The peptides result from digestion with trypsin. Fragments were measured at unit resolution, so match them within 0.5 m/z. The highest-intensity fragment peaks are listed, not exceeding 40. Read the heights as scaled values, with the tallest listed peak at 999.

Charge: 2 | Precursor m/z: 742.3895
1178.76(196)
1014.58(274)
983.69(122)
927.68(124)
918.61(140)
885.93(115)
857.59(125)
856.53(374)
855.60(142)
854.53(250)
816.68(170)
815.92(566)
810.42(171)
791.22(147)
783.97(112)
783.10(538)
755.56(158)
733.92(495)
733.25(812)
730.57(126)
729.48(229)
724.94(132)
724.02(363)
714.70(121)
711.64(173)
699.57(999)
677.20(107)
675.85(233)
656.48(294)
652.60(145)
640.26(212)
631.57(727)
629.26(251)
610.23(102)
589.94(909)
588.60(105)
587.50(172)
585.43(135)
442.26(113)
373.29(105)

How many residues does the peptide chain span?
It has 13 residues.

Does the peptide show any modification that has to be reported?
None to report.

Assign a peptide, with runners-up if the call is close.
FGTPYYVAPEVLK, probability 0.99

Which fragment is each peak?
y5 (585.43); y10++ (589.94); y6 (656.48); b6 (729.48); b6 13C (730.57); p-H2O++ (733.25); y7 (755.56); b7-H2O (810.42); y8 (918.61); y10 (1178.76)

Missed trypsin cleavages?
No.

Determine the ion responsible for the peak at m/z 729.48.
Ion b6 is the peak at m/z 729.48: the first 6 residues (FGTPYY), charge 1+.

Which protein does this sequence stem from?
Calcium-dependent protein kinase (CHLRE_13g571700v5, A8HSJ3), residues 228 to 240.

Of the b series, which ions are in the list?
b6.